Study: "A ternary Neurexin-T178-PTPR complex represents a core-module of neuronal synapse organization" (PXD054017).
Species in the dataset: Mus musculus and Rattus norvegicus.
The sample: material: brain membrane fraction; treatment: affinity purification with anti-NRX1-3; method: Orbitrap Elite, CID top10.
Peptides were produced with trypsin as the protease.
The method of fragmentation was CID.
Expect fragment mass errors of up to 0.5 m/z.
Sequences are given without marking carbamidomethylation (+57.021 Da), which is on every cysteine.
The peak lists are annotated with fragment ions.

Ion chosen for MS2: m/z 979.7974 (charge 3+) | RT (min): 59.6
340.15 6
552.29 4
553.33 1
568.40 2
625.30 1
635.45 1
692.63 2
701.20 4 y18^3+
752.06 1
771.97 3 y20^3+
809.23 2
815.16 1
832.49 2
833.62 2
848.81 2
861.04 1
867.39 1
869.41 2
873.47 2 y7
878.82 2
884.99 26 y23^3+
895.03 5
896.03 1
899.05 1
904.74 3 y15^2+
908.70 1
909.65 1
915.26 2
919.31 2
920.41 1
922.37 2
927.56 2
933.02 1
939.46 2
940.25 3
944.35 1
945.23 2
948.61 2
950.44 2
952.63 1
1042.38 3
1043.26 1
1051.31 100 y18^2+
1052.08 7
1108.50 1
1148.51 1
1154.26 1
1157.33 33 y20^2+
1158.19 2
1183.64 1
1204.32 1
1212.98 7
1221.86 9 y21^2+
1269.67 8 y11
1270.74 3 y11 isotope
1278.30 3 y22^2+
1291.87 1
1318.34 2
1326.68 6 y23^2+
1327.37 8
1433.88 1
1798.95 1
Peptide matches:
1. [+27.9949]-EGAPIEPDPPVSHWKPEAVYYEDGAR | 35%